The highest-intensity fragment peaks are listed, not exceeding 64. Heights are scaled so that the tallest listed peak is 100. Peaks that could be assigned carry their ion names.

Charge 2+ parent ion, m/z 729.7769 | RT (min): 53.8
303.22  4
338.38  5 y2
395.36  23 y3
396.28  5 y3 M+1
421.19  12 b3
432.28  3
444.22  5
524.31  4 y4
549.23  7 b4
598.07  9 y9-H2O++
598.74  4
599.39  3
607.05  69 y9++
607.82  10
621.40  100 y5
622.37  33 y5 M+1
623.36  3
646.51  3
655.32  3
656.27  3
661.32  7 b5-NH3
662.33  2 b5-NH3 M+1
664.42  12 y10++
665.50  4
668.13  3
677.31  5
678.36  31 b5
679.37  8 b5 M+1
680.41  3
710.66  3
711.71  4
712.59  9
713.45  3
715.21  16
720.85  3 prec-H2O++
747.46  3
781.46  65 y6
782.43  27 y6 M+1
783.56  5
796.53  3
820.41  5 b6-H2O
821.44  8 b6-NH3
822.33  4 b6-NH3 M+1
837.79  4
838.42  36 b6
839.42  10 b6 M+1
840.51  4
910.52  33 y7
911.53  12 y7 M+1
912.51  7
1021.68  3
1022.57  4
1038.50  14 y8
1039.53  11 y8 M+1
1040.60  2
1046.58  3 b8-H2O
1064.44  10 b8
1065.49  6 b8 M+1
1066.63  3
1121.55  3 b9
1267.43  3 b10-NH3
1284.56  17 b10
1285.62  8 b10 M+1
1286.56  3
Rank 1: MDC(pam)QEC(cam)PEGYR [probable, 90%]
Mods: propionamide on C3 and carbamidomethylation on C6; Chemical formula: C57H87N17O22S3; Theoretical neutral mass: 1457.5374 Da; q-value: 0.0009; Neutral mass: 1457.539 Da; Residues whose order the peaks leave open: none

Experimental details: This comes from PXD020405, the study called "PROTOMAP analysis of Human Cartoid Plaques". Organism: Homo sapiens. Sample details: material: carotid atherosclerotic plaque tissue; clinical group: carotid atherosclerosis; method: SDS-PAGE in-gel tryptic digest, label-free LC-MS/MS; fraction: gel band 5. Digest: trypsin. Fragment ions were generated by CID. Fragment m/z values are accurate only to about 0.5.